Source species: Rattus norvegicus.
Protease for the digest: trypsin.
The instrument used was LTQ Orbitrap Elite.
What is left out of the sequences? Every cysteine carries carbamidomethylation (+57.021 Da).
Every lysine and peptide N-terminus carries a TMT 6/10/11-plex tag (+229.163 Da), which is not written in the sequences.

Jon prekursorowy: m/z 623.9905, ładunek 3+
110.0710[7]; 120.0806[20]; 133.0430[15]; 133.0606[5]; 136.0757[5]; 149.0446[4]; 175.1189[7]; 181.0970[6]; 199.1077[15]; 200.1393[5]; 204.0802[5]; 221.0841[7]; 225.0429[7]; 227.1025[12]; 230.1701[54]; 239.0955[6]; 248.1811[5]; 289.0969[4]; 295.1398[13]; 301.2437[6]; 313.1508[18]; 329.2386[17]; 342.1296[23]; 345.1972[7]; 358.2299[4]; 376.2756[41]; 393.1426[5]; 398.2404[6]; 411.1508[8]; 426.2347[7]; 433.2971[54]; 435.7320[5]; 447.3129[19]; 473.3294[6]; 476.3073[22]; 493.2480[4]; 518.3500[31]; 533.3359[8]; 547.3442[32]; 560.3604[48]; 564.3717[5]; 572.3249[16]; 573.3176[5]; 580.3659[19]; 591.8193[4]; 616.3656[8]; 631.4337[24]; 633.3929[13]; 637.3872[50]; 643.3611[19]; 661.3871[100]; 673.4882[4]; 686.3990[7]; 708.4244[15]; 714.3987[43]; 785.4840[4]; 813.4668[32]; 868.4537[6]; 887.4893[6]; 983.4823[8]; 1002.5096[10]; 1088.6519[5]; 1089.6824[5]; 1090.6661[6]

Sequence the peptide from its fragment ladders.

Given a precursor m/z of 623.9905 and a charge of 3+, the neutral mass equals 1868.950 Da.

y series, read from the C-terminus, starting from water plus a proton (19.018):
y1 376.2756: +357.2578 = K(+229.16)
y2 433.2971: +57.0215 = G
y3 580.3659: +147.0688 = F
y4 637.3872: +57.0213 = G
y5 708.4244: +71.0372 = A
y6 868.4537: +160.0293 = C(+57.02)
y7 983.4823: +115.0286 = D
Interval from the last y ion to the full peptide (MH+): 886.47 = an open gap

Here is the b series, read from the N-terminus and starting from a proton (1.007):
b1 329.2386: +328.2313 = V with the terminal +229.16
b2 476.3073: +147.0687 = F
b3 547.3442: +71.0369 = A
b4 661.3871: +114.0429 = N
b6 887.4893: +226.1022 = perhaps E + P (order unknown)
b7 1002.5096: +115.0203 = D

That gives VFAN{226.1022}DCAGFGK; these steps do not settle the rest.

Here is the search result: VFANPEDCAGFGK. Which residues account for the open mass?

226.1022 Da is PE, whose residues add up to 226.095.
Whole peptide: calculated 1868.950 Da, measured 1868.950.

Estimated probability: 99%
Assignments: 120.08 -> immonium F; 133.04 -> immonium C(cam); 199.11 -> PE-CO internal; 227.10 -> PE internal; 230.17 -> whole tag; 289.10 -> CAG internal; 301.24 -> a1+; 329.24 -> b1+; 342.13 -> PED internal; 376.28 -> y1+; 433.30 -> y2+; 476.31 -> b2+; 547.34 -> b3+; 580.37 -> y3+; 633.39 -> a4+; 637.39 -> y4+; 661.39 -> b4+; 708.42 -> y5+; 868.45 -> y6+; 887.49 -> b6+; 983.48 -> y7+; 1002.51 -> b7+